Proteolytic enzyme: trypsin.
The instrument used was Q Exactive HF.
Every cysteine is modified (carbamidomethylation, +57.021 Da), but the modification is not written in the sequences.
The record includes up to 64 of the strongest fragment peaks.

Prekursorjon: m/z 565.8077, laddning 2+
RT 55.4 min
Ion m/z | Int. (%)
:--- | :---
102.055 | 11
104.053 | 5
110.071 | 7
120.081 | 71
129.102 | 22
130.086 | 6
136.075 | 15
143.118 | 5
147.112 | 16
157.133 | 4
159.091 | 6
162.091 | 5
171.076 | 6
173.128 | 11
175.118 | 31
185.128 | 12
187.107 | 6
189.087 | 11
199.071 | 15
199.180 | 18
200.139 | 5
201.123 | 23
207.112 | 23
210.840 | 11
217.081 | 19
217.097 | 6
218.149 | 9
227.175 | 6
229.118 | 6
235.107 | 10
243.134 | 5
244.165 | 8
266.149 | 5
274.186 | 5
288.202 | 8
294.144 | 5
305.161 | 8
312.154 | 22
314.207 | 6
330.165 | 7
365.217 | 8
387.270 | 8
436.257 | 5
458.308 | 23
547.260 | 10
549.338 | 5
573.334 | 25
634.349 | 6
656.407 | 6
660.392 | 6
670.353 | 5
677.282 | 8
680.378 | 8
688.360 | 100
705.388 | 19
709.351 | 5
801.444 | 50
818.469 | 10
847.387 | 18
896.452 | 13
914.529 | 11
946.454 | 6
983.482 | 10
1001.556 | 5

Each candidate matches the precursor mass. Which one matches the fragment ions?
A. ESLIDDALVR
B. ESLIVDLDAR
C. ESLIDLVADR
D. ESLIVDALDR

A = ESLIDDALVR.

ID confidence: 99%
Fragment matches: a1 = 102.055; int. AL-CO = 157.133; int. SL-CO = 173.128; y1 = 175.118; int. AL = 185.128; a2 = 189.087; b2-H2O = 199.071; int. LI-CO = 199.180; int. SL = 201.123; b2 = 217.081; int. LI = 227.175; int. ID = 229.118; y2 = 274.186; b3-H2O = 312.154; int. SLI = 314.207; b3 = 330.165; y3 = 387.270; y4 = 458.308; y5 = 573.334; y6-H2O = 670.353; y6 = 688.360; y7 = 801.444; y8 = 914.529; y9 = 1001.556